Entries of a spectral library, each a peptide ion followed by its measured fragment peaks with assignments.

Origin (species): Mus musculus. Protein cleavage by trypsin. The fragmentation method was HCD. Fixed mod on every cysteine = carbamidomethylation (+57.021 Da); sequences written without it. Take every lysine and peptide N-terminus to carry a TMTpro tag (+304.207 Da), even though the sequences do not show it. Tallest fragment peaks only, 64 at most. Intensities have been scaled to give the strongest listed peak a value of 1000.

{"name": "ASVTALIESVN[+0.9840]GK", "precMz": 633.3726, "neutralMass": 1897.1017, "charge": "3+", "mzs": [120.081, 136.076, 155.070, 159.113, 171.796, 177.112, 183.972, 187.108, 195.123, 199.071, 215.139, 230.170, 232.177, 232.828, 243.134, 305.215, 312.156, 323.198, 332.204, 358.717, 367.722, 376.252, 386.205, 388.288, 389.956, 395.228, 397.125, 405.671, 424.264, 449.275, 451.320, 458.771, 463.284, 499.796, 508.342, 508.800, 562.353, 576.366, 577.361, 604.363, 605.359, 607.411, 623.369, 645.390, 645.428, 663.401, 716.429, 722.438, 734.438, 784.454, 802.459, 809.470, 832.732, 847.522, 938.509, 960.608, 998.585, 1089.641, 1094.993, 1115.518, 1150.532, 1158.672, 1220.240, 1529.797], "intensities": [44, 46, 37, 123, 28, 53, 38, 46, 60, 39, 47, 45, 38, 28, 82, 69, 110, 310, 41, 542, 167, 100, 33, 57, 30, 37, 32, 32, 167, 37, 411, 33, 95, 72, 560, 46, 134, 35, 38, 190, 81, 85, 987, 203, 35, 273, 139, 162, 1000, 42, 45, 180, 36, 796, 53, 85, 43, 37, 32, 41, 34, 54, 32, 38], "assignment": ["", "", "", "internal SV-CO", "", "", "", "internal SV", "", "", "internal IE-CO", "", "", "", "internal IE", "cleaved tag", "", "", "", "", "", "b1+", "", "", "", "", "", "", "", "", "y1+", "", "b2+", "", "y2+", "", "b3+", "", "", "", "y3-H2O+", "", "y3+", "b4-H2O+", "", "b4+", "b5-H2O+", "y4+", "b5+", "", "", "y5+", "", "b6+", "y6+", "b7+", "", "b8+", "", "", "", "b9-H2O+", "", ""]}
Probability: 99%

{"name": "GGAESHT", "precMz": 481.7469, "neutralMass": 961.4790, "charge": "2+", "mzs": [155.319, 156.077, 165.028, 175.969, 178.889, 179.093, 191.329, 195.088, 197.103, 206.766, 207.088, 208.072, 210.124, 214.903, 218.738, 225.098, 230.170, 233.180, 239.114, 243.108, 257.125, 261.440, 288.611, 317.354, 324.844, 326.146, 344.157, 351.162, 353.689, 362.236, 380.908, 390.211, 395.850, 408.220, 413.213, 419.258, 422.217, 431.223, 462.300, 472.742, 490.295, 507.591, 511.875, 564.050, 578.839, 590.222, 591.343, 601.256, 613.298, 619.337, 676.361, 678.375, 683.297, 688.359, 706.370, 725.515, 730.702, 740.356, 784.345, 801.351, 802.355, 807.373, 808.367, 908.922], "intensities": [30, 138, 29, 32, 31, 66, 29, 41, 177, 32, 48, 39, 35, 36, 35, 255, 42, 49, 307, 50, 291, 30, 34, 36, 40, 179, 104, 37, 48, 47, 32, 37, 42, 110, 135, 119, 107, 217, 44, 262, 306, 35, 32, 35, 35, 37, 135, 37, 44, 906, 39, 234, 92, 354, 1000, 39, 39, 45, 56, 72, 144, 54, 73, 36], "assignment": ["", "", "", "", "", "", "", "", "internal SH-CO", "", "internal SH-H2O", "", "", "", "", "internal SH", "", "", "y2-H2O+", "", "y2+", "", "", "", "", "y3-H2O+", "y3+", "", "", "b1+", "", "", "", "", "b6-H2O++", "b2+", "b6++", "", "a3+", "parent-H2O++", "b3+", "", "", "", "", "", "a4+", "y6+", "", "b4+", "", "a5+", "", "b5-H2O+", "b5+", "", "", "", "", "", "", "", "", ""]}
Probability: 98%